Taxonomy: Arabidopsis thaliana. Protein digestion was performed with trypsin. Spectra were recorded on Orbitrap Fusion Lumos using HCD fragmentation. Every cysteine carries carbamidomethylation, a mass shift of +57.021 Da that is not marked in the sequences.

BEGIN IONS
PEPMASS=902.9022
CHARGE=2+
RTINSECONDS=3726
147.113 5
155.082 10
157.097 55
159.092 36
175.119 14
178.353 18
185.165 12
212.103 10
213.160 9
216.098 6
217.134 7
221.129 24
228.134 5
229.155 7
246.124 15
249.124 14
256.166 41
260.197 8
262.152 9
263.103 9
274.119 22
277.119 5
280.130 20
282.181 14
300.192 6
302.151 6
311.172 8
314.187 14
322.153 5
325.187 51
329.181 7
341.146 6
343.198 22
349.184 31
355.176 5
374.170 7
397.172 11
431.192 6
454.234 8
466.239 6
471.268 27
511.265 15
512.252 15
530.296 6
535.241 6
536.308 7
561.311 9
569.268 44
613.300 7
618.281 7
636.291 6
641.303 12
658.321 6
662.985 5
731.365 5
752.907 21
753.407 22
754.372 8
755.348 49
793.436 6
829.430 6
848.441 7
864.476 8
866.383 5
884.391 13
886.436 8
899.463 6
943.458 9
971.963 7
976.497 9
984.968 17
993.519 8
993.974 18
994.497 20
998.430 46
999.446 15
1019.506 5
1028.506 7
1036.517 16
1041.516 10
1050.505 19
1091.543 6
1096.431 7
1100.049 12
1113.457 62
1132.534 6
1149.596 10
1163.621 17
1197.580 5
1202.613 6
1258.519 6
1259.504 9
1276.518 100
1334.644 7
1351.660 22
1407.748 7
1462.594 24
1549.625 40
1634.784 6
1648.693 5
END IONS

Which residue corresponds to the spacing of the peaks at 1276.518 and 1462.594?
The gap is 186.076, which matches tryptophan (W), residue mass 186.079.

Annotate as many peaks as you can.
1276.518 [y10]; 1113.457 [y9]; 157.097 [b1]; 325.187 [b3-H2O]; 755.348 [y6]; 998.430 [y8]; 569.268 [y5]; 256.166 [b2]; 1549.625 [y12]; 159.092 [W immonium]; 349.184 [y3]; 1462.594 [y11]; 343.198 [b3]; 274.119 [int SW]; 246.124 [int SW-CO]; 511.265 [b4-H2O]; 512.252 [y4]; 175.119 [y1]; 884.391 [y7]; 1259.504 [y10-NH3]; 262.152 [y2]; 1096.431 [y9-NH3]; 1258.519 [y10-H2O]; 1648.693 [y13]; 866.383 [y7-H2O]

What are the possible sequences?
[+43.0058]-LVSWYDNEWGYSSR, 90%

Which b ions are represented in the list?
b1, b2 and b3.